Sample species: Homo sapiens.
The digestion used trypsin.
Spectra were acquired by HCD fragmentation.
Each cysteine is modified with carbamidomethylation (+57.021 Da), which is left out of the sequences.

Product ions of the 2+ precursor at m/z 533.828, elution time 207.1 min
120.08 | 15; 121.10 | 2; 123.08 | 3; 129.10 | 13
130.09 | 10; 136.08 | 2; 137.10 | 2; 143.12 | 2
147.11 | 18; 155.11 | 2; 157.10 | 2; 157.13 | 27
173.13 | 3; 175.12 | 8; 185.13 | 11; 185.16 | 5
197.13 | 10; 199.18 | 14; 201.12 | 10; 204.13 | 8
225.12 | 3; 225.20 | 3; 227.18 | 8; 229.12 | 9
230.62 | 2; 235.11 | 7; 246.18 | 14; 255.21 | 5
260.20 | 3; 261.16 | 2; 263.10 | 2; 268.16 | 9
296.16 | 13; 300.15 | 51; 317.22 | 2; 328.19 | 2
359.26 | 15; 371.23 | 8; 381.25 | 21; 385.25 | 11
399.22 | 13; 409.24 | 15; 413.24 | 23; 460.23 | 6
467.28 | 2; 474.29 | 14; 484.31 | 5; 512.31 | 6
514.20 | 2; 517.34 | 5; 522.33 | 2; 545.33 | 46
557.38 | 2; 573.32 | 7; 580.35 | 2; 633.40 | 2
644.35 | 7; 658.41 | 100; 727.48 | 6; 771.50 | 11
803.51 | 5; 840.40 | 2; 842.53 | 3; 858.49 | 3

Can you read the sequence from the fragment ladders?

Since the precursor at m/z 533.828 has charge 2+, its neutral mass is 1065.641 Da.

y fragments, read from the C-terminus, starting with one water and one proton (19.018):
y1 147.11: +128.09 = K
y2 246.18: +99.07 = V
y3 359.26: +113.08 = L/I
y4 474.29: +115.03 = D
y5 545.33: +71.04 = A
y6 658.41: +113.08 = L/I
y7 771.50: +113.09 = L/I
y8 842.53: +71.03 = A
Delta (MH+ - last y): 224.12 = a stretch of undetermined residues

b series (read from the N-terminus; start 1.007, a proton):
b 225.12: +224.11 = a stretch of undetermined residues
b 296.16: +71.04 = A
b 409.24: +113.08 = L/I
b 522.33: +113.09 = L/I

Sequence with mass gaps: [gap 224.11]ALLADLVK. Each L may be isoleucine.

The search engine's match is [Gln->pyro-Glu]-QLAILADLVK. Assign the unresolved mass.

224.11 = [Gln->pyro-Glu]-QL (calculated 224.116)
Whole peptide: calculated 1065.643 Da, measured 1065.641.

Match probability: 99%
Peak labels:
658.41: y6
300.15: internal LAD
545.33: y5
157.13: internal LA-CO
413.24: internal ILAD
381.25: a4
147.11: y1
409.24: b4
359.26: y3
246.18: y2
199.18: internal IL-CO
474.29: y4
129.10: y1-H2O
296.16: b3
399.22: internal ADLV
771.50: y7
185.13: internal LA
130.09: y1-NH3
197.13: a2
201.12: internal DL-CO
229.12: internal DL
268.16: a3
227.18: internal IL
842.53: y8
225.12: b2
328.19: internal DLV
522.33: b5